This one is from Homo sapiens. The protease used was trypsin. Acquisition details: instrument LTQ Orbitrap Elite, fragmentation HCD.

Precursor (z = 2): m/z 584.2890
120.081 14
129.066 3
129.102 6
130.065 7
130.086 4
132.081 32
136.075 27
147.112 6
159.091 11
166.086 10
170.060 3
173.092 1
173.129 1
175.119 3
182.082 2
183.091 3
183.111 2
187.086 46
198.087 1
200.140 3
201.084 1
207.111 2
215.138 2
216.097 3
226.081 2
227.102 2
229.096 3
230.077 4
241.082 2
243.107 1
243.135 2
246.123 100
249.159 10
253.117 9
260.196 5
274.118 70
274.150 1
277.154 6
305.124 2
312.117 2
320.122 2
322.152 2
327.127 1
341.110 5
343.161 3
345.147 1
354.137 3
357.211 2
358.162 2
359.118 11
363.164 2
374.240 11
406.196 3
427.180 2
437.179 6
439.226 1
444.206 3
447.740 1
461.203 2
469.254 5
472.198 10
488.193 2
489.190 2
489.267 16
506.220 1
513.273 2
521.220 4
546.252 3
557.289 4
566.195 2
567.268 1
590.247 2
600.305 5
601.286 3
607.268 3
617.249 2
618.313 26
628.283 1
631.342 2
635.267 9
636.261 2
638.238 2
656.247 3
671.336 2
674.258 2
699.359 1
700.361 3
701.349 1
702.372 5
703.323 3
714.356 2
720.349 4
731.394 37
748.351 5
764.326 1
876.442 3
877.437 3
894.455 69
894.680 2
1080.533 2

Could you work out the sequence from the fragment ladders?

Charge 2+ and m/z 584.2890 put the neutral mass of the precursor at 1166.563 Da.

y series, read from the C-terminus, beginning at water plus a proton (19.018):
y1 147.112: +128.094 = K
y2 260.196: +113.084 = L/I
y3 374.240: +114.044 = N
y4 489.267: +115.027 = D
y5 618.313: +129.046 = E
y6 731.394: +113.081 = L/I
y7 894.455: +163.061 = Y
y8 1080.533: +186.078 = W
Last y ion to whole peptide (MH+): 87.04 = S

b series, reading in from the N-terminus, initial value a proton (1.007):
b2 274.118: +273.111 = possibly C(+57.02) + L/I, or S + W (order not shown)
b3 437.179: +163.061 = Y

The matching sequence is SWYLEDNIK, which has a calculated mass of 1166.561 Da. These steps cannot tell L from I.

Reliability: almost certain
Peak identities:
mz,ion
246.123,a2+
274.118,b2+
894.455,y7+
731.394,y6+
136.075,immonium Y
618.313,y5+
489.267,y4+
374.240,y3+
159.091,immonium W
359.118,internal EDN
249.159,internal YL-CO
277.154,internal YL
147.112,y1+
129.102,y1-H2O+
437.179,b3+
260.196,y2+
341.110,internal EDN-H2O
600.305,y5-H2O+
230.077,internal DN
521.220,internal YLED
130.086,y1-NH3+
601.286,y5-NH3+
343.161,internal DNI
406.196,internal YLE
877.437,y7-NH3+
876.442,y7-H2O+
215.138,internal LE-CO
358.162,internal LED
243.135,internal LE
357.211,y3-NH3+
714.356,y6-NH3+
1080.533,y8+
439.226,y7-NH3++